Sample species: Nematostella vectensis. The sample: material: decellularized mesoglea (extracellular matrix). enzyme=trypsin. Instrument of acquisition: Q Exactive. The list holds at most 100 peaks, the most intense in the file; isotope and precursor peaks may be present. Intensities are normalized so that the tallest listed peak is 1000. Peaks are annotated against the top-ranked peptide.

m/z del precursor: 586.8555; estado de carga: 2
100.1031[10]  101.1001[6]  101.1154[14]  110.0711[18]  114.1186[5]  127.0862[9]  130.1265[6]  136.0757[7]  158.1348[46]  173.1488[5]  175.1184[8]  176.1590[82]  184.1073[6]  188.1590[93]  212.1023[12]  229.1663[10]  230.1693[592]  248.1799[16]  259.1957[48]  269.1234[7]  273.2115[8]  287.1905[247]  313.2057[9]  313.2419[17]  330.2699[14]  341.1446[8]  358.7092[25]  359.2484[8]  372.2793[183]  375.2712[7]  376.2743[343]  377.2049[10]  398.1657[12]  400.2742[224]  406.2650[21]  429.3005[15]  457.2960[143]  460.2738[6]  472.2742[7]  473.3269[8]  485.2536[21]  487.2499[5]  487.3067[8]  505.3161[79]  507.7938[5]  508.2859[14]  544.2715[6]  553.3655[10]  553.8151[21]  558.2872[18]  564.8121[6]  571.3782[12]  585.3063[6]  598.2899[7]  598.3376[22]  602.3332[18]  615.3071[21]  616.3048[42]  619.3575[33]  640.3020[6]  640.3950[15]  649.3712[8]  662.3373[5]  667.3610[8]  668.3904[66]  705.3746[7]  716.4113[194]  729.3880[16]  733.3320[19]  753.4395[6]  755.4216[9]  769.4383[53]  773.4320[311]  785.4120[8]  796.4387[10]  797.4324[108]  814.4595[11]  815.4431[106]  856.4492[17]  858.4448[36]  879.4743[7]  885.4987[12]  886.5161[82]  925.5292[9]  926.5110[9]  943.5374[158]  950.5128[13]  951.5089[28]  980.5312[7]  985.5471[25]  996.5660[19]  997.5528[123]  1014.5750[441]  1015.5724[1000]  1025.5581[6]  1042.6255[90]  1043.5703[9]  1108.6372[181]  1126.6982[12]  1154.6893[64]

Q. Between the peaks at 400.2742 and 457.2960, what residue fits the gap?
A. The two peaks differ by 57.0218; this matches glycine (G), residue mass 57.0215.

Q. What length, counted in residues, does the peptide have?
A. Residues: 7.

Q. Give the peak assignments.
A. 376.2743 is y1 +K(tmt), 505.3161 is y2 +E, 619.3575 is y3 +N, 716.4113 is y4 +P, 358.7092 is y4++, 773.4320 is y5 +G, 886.5161 is y6 +L, 287.1905 is b1 +(tmt)-G, 400.2742 is b2 +L, 457.2960 is b3 +G, 668.3904 is b5 +PN, 797.4324 is b6 +E, 359.2484 is y1-NH3, 487.3067 is y2-H2O, 602.3332 is y3-NH3, 755.4216 is y5-H2O, 259.1957 is a1, 372.2793 is a2, 429.3005 is a3, 640.3950 is a5, 769.4383 is a6, 269.1234 is int(GPN), 341.1446 is int(PNE), 398.1657 is int(GPNE), 230.1693 is tag ion

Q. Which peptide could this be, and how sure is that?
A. (tmt)-GLGPNEK(tmt) (99%)

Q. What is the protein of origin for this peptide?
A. Calponin-homology (CH) domain-containing protein (NEMVEDRAFT_v1g239614, A7RNL3), residues 1873 to 1879.

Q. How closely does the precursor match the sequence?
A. Theory gives m/z 586.8556; the error is then -0.2 ppm.

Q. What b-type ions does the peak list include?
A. b1, b2, b3, b5 and b6.